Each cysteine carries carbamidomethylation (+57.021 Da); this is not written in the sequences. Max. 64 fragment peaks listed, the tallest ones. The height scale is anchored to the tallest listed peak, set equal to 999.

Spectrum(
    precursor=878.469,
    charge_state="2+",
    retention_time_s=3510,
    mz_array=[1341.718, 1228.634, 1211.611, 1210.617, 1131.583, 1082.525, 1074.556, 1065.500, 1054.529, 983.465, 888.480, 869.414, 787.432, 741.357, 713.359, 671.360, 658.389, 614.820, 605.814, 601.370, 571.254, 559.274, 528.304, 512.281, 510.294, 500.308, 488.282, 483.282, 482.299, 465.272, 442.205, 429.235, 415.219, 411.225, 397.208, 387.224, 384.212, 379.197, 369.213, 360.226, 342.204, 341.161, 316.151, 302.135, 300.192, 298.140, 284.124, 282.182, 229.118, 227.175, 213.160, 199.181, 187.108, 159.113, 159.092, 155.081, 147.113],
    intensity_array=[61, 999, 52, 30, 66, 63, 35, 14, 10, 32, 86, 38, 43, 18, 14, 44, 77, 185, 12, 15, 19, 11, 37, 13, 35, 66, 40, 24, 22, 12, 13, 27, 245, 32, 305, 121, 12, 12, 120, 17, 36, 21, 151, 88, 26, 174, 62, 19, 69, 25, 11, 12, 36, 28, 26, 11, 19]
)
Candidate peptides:
1. LDSVIPGWTEGLQNVK, probability 0.99
Modified residues: none | Formula: C79H126N20O25 | Theoretical neutral mass: 1754.9203 Da | Matched intensity: 86% | Bonds covered: 13 of 15 | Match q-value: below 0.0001 | Taxon: Photorhabdus laumondii | Observed mass: 1754.923 Da | Residues whose order the peaks leave open: L1-D2, N14-V15
Explained peaks: 1228.63: y11, 397.21: b4-H2O, 415.22: b4, 614.82: y11++, 298.14: b3-H2O, 316.15: b3, 387.22: a4, 302.14: internal DSV, 888.48: y8, 658.39: y6, 229.12: b2, 500.31: a5, 1131.58: y10, 284.12: internal DSV-H2O, 1341.72: y12, 1211.61: y11-NH3, 671.36: y12++, 787.43: y7, 488.28: y4, 528.30: b5, 187.11: internal SV, 510.29: b5-H2O, 1074.56: y9, 1210.62: y11-H2O, 159.11: internal SV-CO, 159.09: immonium W, 300.19: internal SVI, 341.16: internal PGW, 571.25: internal PGWTE, 282.18: internal SVI-H2O, 147.11: y1, 360.23: y3, 601.37: y5, 442.21: internal PGWT, 605.81: y11-H2O++, 155.08: internal PG, 213.16: internal VI

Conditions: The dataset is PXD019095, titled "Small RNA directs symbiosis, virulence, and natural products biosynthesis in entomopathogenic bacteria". Derived from Photorhabdus laumondii. Digestion: trypsin. MS used: Q Exactive.